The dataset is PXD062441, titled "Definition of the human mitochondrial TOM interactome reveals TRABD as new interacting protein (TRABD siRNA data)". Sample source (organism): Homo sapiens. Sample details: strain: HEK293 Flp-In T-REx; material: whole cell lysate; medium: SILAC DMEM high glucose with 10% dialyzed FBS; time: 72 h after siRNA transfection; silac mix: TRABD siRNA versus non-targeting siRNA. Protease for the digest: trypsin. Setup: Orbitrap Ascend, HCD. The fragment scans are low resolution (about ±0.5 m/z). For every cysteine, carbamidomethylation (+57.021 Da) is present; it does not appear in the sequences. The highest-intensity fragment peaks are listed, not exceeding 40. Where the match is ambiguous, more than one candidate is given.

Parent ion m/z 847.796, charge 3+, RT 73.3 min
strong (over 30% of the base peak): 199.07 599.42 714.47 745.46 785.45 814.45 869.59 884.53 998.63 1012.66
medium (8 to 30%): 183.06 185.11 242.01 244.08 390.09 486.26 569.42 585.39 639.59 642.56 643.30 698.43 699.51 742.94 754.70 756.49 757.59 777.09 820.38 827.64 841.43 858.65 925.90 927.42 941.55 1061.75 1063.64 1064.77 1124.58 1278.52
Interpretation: IIYLNQLLQEDSLNVADLTSLR[Label:13C(6)15N(4)]
P(correct): 90%
Close rivals: nothing close
Chemical formula: C106[13C]6H187N25[15N]4O37; Theoretical neutral mass: 2540.3725 Da; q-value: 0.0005; Measured neutral mass: 2540.366 Da; Residues whose order the peaks leave open: I1-Q6, L8-L13, T19-L21
What each peak is: y1 = 185.11, y4 = 486.26, y5 = 599.42, y6 = 714.47, y7 = 785.45, y8 = 884.53, y9 = 998.63, b6 = 745.46, b7 = 858.65, y14-H2O²⁺ = 777.09, b14-H2O²⁺ = 820.38, a2 = 199.07